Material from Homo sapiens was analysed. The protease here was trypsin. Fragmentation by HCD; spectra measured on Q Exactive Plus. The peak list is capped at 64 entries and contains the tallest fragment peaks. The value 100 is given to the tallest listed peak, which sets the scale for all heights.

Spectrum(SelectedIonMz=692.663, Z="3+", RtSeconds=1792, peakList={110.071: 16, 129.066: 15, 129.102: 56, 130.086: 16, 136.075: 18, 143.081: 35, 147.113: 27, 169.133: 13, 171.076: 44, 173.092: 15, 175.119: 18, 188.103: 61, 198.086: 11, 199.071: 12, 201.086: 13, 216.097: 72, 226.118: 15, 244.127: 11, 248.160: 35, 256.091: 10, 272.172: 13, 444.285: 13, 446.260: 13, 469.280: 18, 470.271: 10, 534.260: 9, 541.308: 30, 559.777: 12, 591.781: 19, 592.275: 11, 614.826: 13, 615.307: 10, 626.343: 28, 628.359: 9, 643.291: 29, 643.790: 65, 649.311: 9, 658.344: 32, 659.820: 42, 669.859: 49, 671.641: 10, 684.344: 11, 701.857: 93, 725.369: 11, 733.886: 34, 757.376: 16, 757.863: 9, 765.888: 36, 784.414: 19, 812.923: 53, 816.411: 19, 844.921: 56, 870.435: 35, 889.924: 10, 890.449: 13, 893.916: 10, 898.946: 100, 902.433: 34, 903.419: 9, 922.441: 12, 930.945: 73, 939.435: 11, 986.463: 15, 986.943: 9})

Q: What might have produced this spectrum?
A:
1. NTGN(+0.98)GTQSSM(+15.99)GSPLTRPTPR | 99%

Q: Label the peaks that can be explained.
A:
175.119: y1
188.103: a2
198.086: b2-H2O
199.071: b2-NH3
216.097: b2
256.091: b3-NH3
272.172: y2
469.280: y8²⁺
470.271: y4
541.308: y10²⁺
614.826: y11²⁺
626.343: y12-CH4SO²⁺
658.344: y12²⁺
669.859: y13-CH4SO²⁺
701.857: y13²⁺
733.886: y14-CH4SO²⁺
757.376: y14-NH3²⁺
765.888: y14²⁺
784.414: y15-CH4SO²⁺
812.923: y16-CH4SO²⁺
816.411: y15²⁺
844.921: y16²⁺
870.435: y17-CH4SO²⁺
898.946: y18-CH4SO²⁺
902.433: y17²⁺
930.945: y18²⁺

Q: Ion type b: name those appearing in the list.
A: b2.

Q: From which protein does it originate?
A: CLIP-associating protein 2 (CLASP2, O75122), residues 881 to 900.

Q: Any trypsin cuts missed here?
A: No missed sites.

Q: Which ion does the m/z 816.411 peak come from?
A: The peak at m/z 816.411 is y15²⁺: the last 15 residues (TQSSMGSPLTRPTPR), charge 2+.